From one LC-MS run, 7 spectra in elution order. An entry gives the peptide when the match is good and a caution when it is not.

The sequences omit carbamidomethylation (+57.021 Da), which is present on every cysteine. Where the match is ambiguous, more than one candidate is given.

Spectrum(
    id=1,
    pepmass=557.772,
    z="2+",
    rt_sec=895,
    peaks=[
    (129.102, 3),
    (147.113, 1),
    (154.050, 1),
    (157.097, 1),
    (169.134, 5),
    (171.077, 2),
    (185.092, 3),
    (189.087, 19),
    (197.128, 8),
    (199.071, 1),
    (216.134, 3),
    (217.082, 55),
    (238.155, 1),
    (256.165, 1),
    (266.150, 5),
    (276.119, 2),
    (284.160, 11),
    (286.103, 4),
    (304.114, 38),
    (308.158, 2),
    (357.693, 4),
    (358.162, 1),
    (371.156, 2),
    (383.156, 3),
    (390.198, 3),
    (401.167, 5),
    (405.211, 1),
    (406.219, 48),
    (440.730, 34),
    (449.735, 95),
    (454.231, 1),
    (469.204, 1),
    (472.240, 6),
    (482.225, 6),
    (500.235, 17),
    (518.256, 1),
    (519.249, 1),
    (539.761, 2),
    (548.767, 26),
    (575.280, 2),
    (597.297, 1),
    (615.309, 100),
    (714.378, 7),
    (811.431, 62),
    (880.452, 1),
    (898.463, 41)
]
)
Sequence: SESPVPQNEK
Estimated confidence: 0.99
Precursor neutral mass: 1113.529 Da
Residues whose order the peaks leave open: S1-E2, N8-E9
Explained peaks: y1-18 (129.102), y1 (147.113), internal-SP-28 (157.097), internal-PV-28 (169.134), internal-SP (185.092), a2 (189.087), internal-PV (197.128), b2-18 (199.071), b2 (217.082), internal-SPV-18 (266.150), a3 (276.119), internal-SPV (284.160), b3-18 (286.103), b3 (304.114), y5^2 (308.158), y6^2 (357.693), b4-18 (383.156), y3 (390.198), b4 (401.167), y7^2 (406.219), y8-18^2 (440.730), y8^2 (449.735), internal-PQNE (469.204), a5 (472.240), b5-18 (482.225), b5 (500.235), y4 (518.256), precursor-18^2 (548.767), y5 (615.309), y6 (714.378), y7 (811.431), y8-18 (880.452), y8 (898.463)

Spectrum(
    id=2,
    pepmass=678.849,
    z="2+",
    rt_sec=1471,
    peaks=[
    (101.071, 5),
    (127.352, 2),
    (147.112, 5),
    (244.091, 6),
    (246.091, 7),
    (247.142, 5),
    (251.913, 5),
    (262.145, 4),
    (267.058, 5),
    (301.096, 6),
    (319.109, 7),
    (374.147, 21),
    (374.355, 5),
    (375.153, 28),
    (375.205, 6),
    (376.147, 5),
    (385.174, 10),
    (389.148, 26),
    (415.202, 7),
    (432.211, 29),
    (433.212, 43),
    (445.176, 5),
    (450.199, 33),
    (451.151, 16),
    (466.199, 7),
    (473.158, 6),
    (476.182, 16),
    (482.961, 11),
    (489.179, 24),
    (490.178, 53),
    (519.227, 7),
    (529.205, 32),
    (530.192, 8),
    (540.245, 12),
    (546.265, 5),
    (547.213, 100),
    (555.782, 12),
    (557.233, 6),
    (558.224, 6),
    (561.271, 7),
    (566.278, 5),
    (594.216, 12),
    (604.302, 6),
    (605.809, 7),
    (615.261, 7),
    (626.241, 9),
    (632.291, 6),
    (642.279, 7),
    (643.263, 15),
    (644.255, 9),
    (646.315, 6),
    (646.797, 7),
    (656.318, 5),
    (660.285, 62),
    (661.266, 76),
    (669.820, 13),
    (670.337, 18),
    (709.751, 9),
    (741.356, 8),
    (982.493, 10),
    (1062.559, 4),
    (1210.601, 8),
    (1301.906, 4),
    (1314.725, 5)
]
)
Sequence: FVQLQHNDIDK
Estimated confidence: 0.90
Precursor neutral mass: 1355.683 Da
Residues whose order the peaks leave open: F1-V2, L4-Q5, N7-D8
Explained peaks: imm Q (101.071), y1 (147.112), b2 (247.142), y2 (262.145), b3 (375.205), y9^2 (555.782), y5 (604.302), b10^2 (605.809), precursor-17^2 (670.337), y6 (741.356), b8 (982.493), b10 (1210.601)

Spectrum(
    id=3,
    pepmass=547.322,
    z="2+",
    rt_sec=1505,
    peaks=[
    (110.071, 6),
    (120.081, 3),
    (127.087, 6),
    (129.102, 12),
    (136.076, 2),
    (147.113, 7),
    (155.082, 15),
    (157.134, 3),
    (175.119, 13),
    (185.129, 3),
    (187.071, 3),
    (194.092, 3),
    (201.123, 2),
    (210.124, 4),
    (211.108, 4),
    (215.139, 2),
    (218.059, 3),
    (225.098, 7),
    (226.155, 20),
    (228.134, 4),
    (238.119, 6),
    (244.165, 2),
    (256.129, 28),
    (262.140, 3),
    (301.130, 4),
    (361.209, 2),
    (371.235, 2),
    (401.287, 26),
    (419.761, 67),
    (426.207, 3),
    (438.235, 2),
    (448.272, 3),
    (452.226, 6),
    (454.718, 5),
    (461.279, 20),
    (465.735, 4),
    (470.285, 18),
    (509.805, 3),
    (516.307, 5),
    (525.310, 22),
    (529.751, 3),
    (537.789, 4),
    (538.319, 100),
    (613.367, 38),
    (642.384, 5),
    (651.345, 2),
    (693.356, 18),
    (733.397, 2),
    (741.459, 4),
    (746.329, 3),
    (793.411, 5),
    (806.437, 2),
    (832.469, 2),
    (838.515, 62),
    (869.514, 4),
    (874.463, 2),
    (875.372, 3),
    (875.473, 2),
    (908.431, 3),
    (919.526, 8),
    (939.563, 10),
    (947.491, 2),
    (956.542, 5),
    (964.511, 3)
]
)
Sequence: GPTPKPDLLR
Estimated confidence: 0.99
Precursor neutral mass: 1092.629 Da
Residues whose order the peaks leave open: G1-P2, P6-D7
Explained peaks: a2 (127.087), b2 (155.082), y1 (175.119), internal-PK (226.155), a3 (228.134), b3-18 (238.119), b3 (256.129), y6^2 (371.235), y3 (401.287), y7^2 (419.761), internal-PKPD (438.235), y8-18^2 (461.279), y8^2 (470.285), y9-18^2 (509.805), precursor-18^2 (538.319), y5 (613.367), b7 (693.356), y6 (741.459), b8 (806.437), y7 (838.515), b9 (919.526), y8 (939.563)

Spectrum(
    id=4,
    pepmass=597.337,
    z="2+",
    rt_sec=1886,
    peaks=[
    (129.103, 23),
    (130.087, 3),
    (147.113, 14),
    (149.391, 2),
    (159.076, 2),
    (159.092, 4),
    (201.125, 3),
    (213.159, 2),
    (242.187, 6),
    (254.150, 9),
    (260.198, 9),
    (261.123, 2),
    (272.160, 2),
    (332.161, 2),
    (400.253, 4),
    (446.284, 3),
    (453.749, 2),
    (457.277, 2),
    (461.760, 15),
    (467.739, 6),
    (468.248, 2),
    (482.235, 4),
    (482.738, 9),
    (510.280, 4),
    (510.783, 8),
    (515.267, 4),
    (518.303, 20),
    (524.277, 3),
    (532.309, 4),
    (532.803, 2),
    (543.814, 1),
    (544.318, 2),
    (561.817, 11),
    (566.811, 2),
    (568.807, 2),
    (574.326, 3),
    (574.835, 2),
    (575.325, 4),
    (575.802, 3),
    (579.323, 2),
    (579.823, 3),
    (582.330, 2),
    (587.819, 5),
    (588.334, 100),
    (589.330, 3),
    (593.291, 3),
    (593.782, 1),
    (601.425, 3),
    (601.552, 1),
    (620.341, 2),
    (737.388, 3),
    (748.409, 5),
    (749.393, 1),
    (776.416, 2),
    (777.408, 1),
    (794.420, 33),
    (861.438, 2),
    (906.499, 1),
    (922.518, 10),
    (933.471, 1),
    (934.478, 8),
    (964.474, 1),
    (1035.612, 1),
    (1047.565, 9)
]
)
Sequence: ASIKGYQWLK
Estimated confidence: 0.99
Precursor neutral mass: 1192.659 Da
Residues whose order the peaks leave open: none
Explained peaks: y1-18 (129.103), y1-17 (130.087), y1 (147.113), b2 (159.076), imm W (159.092), internal-SI (201.125), y2-18 (242.187), b3-18 (254.150), y2 (260.198), b3 (272.160), b4 (400.253), y3 (446.284), b5 (457.277), y7^2 (461.760), b8^2 (467.739), y8^2 (518.303), b9^2 (524.277), y9^2 (561.817), y4 (574.326), precursor-18^2 (588.334), b6 (620.341), y5 (737.388), b7 (748.409), y6 (794.420), y7 (922.518), b8 (934.478), y8 (1035.612), b9 (1047.565)

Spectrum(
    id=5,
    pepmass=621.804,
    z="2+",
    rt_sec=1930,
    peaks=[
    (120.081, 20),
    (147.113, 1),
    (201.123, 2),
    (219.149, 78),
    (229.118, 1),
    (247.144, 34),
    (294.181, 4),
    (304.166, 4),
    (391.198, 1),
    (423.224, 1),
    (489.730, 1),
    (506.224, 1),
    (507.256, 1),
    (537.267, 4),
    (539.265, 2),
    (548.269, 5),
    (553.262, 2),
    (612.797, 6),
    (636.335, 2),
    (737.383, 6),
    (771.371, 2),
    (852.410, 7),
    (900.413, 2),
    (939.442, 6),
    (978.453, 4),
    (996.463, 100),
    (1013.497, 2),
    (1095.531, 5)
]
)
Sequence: FVGSDTVNEFK
Estimated confidence: 0.99
Precursor neutral mass: 1241.593 Da
Residues whose order the peaks leave open: none
Explained peaks: imm F (120.081), y1 (147.113), internal-TV (201.123), a2 (219.149), b2 (247.144), y2 (294.181), b3 (304.166), b4 (391.198), y3 (423.224), y9-18^2 (489.730), b5 (506.224), y4 (537.267), y10-18^2 (539.265), y10^2 (548.269), precursor-18^2 (612.797), y5 (636.335), y6 (737.383), y7 (852.410), y8 (939.442), y9-18 (978.453), y9 (996.463), y10 (1095.531)

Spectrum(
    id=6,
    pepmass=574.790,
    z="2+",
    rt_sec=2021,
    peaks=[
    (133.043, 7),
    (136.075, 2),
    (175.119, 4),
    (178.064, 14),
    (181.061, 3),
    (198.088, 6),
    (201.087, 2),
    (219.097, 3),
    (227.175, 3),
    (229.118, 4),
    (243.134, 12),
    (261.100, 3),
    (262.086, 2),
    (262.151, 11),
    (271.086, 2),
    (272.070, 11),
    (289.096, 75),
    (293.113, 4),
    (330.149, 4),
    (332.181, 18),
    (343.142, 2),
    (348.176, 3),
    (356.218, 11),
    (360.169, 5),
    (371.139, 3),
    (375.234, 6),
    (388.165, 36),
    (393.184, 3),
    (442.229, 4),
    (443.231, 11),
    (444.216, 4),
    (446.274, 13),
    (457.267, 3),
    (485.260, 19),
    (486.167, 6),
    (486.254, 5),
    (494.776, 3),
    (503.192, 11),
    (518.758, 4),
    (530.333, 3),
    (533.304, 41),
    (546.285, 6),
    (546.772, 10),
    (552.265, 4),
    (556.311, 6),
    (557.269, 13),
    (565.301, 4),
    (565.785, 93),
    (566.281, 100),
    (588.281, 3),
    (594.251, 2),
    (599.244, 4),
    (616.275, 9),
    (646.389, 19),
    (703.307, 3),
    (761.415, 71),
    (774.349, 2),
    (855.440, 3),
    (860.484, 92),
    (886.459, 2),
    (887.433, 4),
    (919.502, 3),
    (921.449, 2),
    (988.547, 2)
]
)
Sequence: CQVDLSALSR
Estimated confidence: 0.99
Precursor neutral mass: 1147.565 Da
Residues whose order the peaks leave open: none
Explained peaks: a1 (133.043), y1 (175.119), internal-DL (229.118), a2 (261.100), y2 (262.151), b2-18 (271.086), b2-17 (272.070), b2 (289.096), a3 (360.169), b3-17 (371.139), y3 (375.234), b3 (388.165), y4 (446.274), b4-17 (486.167), y9^2 (494.776), b4 (503.192), y5 (533.304), precursor-18^2 (565.785), precursor-17^2 (566.281), a5 (588.281), b5-17 (599.244), b5 (616.275), y6 (646.389), b6 (703.307), y7 (761.415), b7 (774.349), y8 (860.484), b8 (887.433), y9 (988.547)

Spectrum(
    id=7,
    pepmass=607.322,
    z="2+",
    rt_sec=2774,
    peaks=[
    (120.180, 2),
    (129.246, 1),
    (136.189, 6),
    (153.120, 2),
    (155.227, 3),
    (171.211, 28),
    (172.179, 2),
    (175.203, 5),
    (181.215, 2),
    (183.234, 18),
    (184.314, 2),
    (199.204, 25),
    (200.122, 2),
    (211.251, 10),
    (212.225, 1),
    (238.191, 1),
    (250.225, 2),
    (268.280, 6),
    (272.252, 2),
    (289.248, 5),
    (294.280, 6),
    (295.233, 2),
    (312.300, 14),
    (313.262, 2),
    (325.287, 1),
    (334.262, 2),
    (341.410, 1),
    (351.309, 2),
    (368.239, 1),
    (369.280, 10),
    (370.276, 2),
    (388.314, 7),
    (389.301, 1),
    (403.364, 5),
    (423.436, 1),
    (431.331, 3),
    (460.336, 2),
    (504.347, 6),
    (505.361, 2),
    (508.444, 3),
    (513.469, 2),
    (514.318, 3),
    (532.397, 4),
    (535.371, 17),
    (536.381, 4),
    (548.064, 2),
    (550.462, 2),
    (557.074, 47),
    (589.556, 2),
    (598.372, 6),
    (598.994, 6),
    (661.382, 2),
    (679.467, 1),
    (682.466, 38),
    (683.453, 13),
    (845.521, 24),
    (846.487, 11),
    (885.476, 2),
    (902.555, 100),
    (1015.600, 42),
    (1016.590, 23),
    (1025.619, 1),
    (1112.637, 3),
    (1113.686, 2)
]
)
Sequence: TPLGYFFVNR
Estimated confidence: 0.60
Precursor neutral mass: 1212.629 Da
Explained peaks: none made

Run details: Conditions of this sample: run type: standard. Fragmentation type: HCD. Source: synthetic peptides.